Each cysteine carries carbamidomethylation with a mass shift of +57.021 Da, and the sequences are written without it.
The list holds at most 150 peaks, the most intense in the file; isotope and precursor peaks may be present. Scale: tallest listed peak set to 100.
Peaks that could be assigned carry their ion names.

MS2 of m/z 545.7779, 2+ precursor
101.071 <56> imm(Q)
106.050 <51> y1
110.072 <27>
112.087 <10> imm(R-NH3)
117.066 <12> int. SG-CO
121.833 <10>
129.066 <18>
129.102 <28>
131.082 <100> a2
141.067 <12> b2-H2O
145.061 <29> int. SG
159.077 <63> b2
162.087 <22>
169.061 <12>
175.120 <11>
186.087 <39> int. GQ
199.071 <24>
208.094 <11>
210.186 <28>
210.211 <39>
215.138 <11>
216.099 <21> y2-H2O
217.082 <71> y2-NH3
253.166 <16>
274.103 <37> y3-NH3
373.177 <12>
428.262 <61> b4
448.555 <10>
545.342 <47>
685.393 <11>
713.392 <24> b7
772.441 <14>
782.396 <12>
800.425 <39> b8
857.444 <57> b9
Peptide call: SALRPSTSGQS (near certain, 99%)
Modified residues: none | Chemical formula: C43H75N15O18 | Calculated monoisotopic mass: 1089.5415 Da | Matched intensity: 65% | Backbone bonds with an ion: 6 of 10 | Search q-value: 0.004 | Protein: fructose-bisphosphatase (PHG027, Q7WXT9) | Position in protein: 211-221

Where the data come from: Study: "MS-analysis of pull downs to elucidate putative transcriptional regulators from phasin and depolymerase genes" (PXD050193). Taxonomy: Cupriavidus necator H16. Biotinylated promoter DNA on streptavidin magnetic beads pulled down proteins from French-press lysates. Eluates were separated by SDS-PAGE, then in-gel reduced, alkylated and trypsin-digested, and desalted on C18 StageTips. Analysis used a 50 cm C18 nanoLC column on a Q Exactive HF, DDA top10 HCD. Experimental condition: strain: Re2058/pCB113 (derived from H16); material: promoter pull-down eluate from crude protein extract; medium: mineral salts medium with canola oil and urea; treatment: promoter DNA pull-down. Digestion: trypsin. The spectra were recorded on Q Exactive HF. Fragment m/z values are singly charged equivalents where a charge could be assigned, and as recorded otherwise.